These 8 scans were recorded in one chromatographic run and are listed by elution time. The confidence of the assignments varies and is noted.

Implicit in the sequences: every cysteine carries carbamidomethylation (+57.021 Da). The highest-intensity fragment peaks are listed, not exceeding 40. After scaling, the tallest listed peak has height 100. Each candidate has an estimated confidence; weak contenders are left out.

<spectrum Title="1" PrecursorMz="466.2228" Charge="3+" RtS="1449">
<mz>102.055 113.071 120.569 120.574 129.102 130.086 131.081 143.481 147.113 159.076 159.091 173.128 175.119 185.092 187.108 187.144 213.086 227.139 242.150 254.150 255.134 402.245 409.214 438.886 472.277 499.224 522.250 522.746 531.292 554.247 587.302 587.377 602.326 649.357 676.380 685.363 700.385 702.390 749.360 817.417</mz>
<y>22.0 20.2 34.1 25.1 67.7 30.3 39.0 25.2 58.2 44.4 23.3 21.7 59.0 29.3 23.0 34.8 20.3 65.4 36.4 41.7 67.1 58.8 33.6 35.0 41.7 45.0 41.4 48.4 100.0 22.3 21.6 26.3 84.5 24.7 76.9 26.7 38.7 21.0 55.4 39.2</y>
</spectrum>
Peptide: GTLQTM[Oxidation]M[Oxidation]AENIR
Confidence in the match: 0.99
Next best: n/a
Mods: oxidation on M6 and oxidation on M7; Matched intensity: 37%; Bond coverage: 7 of 11; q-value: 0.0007
Fragment annotation:
imm. E 102.055
a_2 131.081
b_2 159.076
y_1 175.119
b_3-H2O 254.150
y_3 402.245
y_8 2+ 499.224
y_4 531.292
y_9-H2O 2+ 554.247
y_5 602.326
y_6-CH4SO 685.363
y_6 749.360

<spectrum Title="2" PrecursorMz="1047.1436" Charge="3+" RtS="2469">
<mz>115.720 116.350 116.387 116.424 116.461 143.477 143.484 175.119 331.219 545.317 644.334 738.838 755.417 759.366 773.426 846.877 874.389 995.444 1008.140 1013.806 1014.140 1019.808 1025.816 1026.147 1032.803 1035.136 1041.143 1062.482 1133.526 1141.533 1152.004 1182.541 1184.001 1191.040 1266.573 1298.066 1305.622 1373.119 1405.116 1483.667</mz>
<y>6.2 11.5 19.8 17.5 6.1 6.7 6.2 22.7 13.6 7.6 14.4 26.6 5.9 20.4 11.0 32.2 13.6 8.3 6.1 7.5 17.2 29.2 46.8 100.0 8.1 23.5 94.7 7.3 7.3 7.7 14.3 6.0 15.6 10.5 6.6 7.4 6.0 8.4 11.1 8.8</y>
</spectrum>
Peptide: RALTSDDDRPYADTDSM[Oxidation]PEVDLDVDRR
Confidence in the match: 0.90
Next best: n/a
Mods: oxidation on M17; Matched intensity: 68%; Bond coverage: 9 of 26; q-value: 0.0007
Fragment annotation:
y_1 175.119
y_2 331.219
y_4 545.317
b_6 644.334
b_13 2+ 738.838
y_6-H2O 755.417
b_7 759.366
y_6 773.426
b_15 2+ 846.877
b_8 874.389
prec-CH4SO 3+ 1025.816
prec-CH4SO 3+ isotope 1026.147
prec-H2O 3+ 1041.143
y_19 2+ 1133.526
y_20-NH3 2+ 1182.541
b_21 2+ 1184.001
y_20 2+ 1191.040
b_23 2+ 1298.066
b_25 2+ 1405.116
y_26-NH3 2+ 1483.667

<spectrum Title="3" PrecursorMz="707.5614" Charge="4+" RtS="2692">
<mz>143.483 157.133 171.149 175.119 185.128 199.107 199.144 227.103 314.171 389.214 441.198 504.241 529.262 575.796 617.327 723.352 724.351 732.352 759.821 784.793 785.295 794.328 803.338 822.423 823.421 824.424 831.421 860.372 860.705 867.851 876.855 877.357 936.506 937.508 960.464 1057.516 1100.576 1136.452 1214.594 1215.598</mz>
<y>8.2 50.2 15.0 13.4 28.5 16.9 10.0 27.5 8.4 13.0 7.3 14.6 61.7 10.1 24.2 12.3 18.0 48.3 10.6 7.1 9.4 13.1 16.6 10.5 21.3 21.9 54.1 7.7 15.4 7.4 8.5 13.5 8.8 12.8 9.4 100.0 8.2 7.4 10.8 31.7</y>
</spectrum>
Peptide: ALTSDDDRPYADTDSM[Oxidation]PEVDLDVDR
Confidence in the match: 0.90
Next best: n/a
Mods: oxidation on M16; Matched intensity: 65%; Bond coverage: 9 of 24; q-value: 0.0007
Fragment annotation:
a_2 157.133
y_1 175.119
b_2 185.128
int PE-CO 199.107
int PE 227.103
y_3 389.214
int PEVD 441.198
y_4 504.241
y_9 2+ 529.262
y_5 617.327
y_6 732.352
b_14-H2O 2+ 759.821
b_15-H2O 2+ 803.338
y_7 831.421
b_16-H2O 2+ 876.855
b_16-H2O 2+ isotope 877.357
y_8 960.464
y_9 1057.516

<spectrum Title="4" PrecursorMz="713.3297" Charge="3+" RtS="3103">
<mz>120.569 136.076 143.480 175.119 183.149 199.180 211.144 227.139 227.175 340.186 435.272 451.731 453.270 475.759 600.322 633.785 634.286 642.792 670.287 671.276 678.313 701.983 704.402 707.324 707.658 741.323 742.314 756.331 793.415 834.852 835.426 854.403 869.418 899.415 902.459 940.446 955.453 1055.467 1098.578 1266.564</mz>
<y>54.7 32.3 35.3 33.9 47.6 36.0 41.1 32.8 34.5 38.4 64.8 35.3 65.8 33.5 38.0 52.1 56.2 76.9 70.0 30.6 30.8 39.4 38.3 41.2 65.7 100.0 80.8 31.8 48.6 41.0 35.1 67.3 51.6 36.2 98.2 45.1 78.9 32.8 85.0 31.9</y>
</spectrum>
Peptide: LPIEPNEM[Oxidation]DQTLANM[Oxidation]FDK
Confidence in the match: 0.98
Next best: n/a
Mods: oxidation on M8 and oxidation on M15; Matched intensity: 41%; Bond coverage: 9 of 17; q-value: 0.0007
Fragment annotation:
a_2 183.149
b_2 211.144
int PIE 340.186
b_4 453.270
y_5 670.287
prec-H2O 3+ 707.324
prec-NH3 3+ 707.658
y_6 741.323
b_7 793.415
y_14-NH3 2+ 834.852
y_7 854.403
b_8 940.446
y_8 955.453
b_9 1055.467
b_11-H2O 1266.564

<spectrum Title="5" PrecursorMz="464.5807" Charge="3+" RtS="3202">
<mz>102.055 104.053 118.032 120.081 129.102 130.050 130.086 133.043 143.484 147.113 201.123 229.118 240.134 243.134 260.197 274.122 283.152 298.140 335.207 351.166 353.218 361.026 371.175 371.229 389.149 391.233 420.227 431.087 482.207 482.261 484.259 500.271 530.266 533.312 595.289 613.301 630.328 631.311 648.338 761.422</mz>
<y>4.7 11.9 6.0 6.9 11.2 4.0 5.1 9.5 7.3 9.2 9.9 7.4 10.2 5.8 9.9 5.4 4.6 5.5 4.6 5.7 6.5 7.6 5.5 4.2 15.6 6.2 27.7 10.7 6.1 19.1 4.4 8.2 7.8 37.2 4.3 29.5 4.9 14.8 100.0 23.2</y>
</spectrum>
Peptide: EKIEMLDLCLK
Confidence in the match: 0.99
Next best: n/a
Mods: only the fixed ones; Matched intensity: 80%; Bond coverage: 8 of 10; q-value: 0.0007
Fragment annotation:
a_1 102.055
imm. M 104.053
y_1-H2O 129.102
y_1-NH3 130.086
imm. C(cam) 133.043
y_1 147.113
int LD-CO 201.123
int LD 229.118
b_2-H2O 240.134
int IE 243.134
y_2 260.197
int LC 274.122
b_3-H2O 353.218
b_3 371.229
int DLC 389.149
y_3 420.227
b_4-H2O 482.261
b_4 500.271
y_4 533.312
b_5-H2O 613.301
y_5-H2O 630.328
b_5 631.311
y_5 648.338
y_6 761.422

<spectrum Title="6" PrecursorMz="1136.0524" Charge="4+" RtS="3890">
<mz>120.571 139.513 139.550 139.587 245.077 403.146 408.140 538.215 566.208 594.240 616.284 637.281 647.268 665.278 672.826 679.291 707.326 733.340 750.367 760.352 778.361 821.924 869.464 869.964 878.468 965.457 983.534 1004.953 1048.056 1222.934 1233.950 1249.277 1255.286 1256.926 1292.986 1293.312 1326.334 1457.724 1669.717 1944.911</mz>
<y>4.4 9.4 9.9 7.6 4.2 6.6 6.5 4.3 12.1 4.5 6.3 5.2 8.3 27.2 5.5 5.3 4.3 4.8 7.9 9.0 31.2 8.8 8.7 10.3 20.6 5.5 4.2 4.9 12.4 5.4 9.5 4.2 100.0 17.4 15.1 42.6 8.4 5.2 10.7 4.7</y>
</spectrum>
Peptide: ASDEYVLPPLEANDLDEHLIGKLPIEPNEMDQTLANM[Oxidation]FDK
Confidence in the match: 0.30
Next best: ASDEYVLPPLEANDLDEHLIGKLPIEPNEM[Oxidation]DQTLANMFDK (confidence 0.30)
Too few site-determining ions to place the modification firmly.
Fragment annotation (top candidate):
int DE 245.077
b_4 403.146
int DEY 408.140
a_5 538.215
b_5 566.208
a_6 637.281
b_6-H2O 647.268
b_6 665.278
a_7 750.367
b_7-H2O 760.352
b_7 778.361
b_18 2+ 1004.953
y_32 3+ 1222.934
y_33 3+ 1255.286
y_34 3+ 1292.986
y_34 3+ isotope 1293.312
y_25 2+ 1457.724
y_14 1669.717
y_17-CH4SO 1944.911

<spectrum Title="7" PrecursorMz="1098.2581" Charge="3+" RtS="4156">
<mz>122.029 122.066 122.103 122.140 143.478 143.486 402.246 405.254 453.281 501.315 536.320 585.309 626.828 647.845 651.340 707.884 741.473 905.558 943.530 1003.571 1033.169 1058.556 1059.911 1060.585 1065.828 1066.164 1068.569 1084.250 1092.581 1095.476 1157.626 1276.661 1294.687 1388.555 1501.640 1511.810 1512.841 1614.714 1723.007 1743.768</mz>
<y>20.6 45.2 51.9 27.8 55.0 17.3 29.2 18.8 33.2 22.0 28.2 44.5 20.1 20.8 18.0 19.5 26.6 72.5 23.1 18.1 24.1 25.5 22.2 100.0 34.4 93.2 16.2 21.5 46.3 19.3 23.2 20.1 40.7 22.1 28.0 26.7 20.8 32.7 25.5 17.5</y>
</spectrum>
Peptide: DRPSVEEVIYLLAATELVHVDSDKNKVPR
Confidence in the match: 0.90
Next best: n/a
Mods: none; Matched intensity: 22%; Bond coverage: 8 of 28; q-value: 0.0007
Fragment annotation:
y_11 2+ 647.845
b_11 2+ 651.340
b_12 2+ 707.884
y_6 741.473
y_8 943.530
y_9 1058.556
y_28 3+ 1059.911
b_19 2+ 1068.569
prec-NH3 3+ 1092.581
y_10 1157.626
y_11 1294.687

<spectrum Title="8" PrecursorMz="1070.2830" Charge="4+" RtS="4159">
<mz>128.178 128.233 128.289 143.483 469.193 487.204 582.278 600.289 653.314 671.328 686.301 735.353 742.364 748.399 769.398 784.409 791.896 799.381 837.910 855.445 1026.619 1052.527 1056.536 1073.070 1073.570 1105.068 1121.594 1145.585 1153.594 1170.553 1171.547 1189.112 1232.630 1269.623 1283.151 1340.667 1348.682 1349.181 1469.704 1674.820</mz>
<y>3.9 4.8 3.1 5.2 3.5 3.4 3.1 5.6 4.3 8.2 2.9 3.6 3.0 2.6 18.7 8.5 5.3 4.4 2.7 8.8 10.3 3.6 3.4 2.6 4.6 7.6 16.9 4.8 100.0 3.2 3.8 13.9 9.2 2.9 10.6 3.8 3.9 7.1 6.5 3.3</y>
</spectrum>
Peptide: ELEDIALAADEVAELMTSAPPPQLVGPSAEM[Oxidation]REEIQNIGK
Confidence in the match: 0.90
Next best: n/a
Mods: oxidation on M31; Matched intensity: 82%; Bond coverage: 17 of 39; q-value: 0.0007
Fragment annotation:
b_4-H2O 469.193
b_4 487.204
b_5-H2O 582.278
b_5 600.289
b_6-H2O 653.314
b_6 671.328
y_21 3+ 769.398
b_7 784.409
y_15 2+ 837.910
b_8 855.445
y_19 2+ 1056.536
y_20-CH4SO 2+ 1073.070
y_20-CH4SO 2+ isotope 1073.570
y_20 2+ 1105.068
y_21-CH4SO 2+ 1121.594
y_21 2+ 1153.594
b_11 1170.553
b_11 isotope 1171.547
y_22 2+ 1189.112
y_23 2+ 1232.630
b_12 1269.623
y_24 2+ 1283.151
b_13 1340.667
y_25 2+ 1348.682
y_25 2+ isotope 1349.181
b_14 1469.704
y_15 1674.820

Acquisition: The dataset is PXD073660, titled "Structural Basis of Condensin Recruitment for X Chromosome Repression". The biological source of the sample is Caenorhabditis elegans. Conditions of this sample: treatment: BS3 cross-linking; dose: 0.5 mM BS3; extract: in-gel trypsin digest of cross-linked bands. Proteins were digested with trypsin. Spectrometer: Orbitrap Ascend.